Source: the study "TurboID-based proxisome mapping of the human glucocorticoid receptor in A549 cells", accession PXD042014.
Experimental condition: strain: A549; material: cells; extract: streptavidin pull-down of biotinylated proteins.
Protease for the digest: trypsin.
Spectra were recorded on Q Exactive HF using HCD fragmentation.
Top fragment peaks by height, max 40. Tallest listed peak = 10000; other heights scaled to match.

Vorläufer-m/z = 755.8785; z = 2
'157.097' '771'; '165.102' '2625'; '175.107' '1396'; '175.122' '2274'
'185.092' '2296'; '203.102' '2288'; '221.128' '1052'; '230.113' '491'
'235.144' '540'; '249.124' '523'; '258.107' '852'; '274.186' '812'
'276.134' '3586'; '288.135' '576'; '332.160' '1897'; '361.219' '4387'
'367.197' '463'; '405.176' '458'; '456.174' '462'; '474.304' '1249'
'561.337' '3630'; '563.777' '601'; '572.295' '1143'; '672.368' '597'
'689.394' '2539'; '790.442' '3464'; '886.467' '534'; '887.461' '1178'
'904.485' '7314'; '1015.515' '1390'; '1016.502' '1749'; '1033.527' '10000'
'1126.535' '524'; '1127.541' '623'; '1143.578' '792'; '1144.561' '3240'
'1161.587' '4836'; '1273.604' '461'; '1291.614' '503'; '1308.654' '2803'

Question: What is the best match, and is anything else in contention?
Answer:
1. TTFQENTQSISVR | firm

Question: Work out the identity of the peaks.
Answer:
175.11	a2
185.09	b2-H2O
203.10	b2
221.13	internal TF-CO
230.11	internal TQ
249.12	internal TF
258.11	internal QE
274.19	y2
276.13	internal FQ
332.16	b3-H2O
361.22	y3
405.18	internal FQE
474.30	y4
561.34	y5
572.30	y10-H2O^2+
672.37	y6-NH3
689.39	y6
790.44	y7
886.47	y8-H2O
887.46	y8-NH3
904.49	y8
1015.52	y9-H2O
1016.50	y9-NH3
1033.53	y9
1143.58	y10-H2O
1144.56	y10-NH3
1161.59	y10
1308.65	y11

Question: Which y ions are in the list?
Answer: y2, y3, y4, y5, y6, y7, y8, y9, y10 and y11.

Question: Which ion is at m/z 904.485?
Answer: The m/z 904.485 peak is y8, meaning the last 8 residues (NTQSISVR), charge 1+.

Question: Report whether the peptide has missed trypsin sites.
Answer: No missed sites.

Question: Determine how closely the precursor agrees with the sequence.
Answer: Calc. m/z 755.8784, error +0.1 ppm.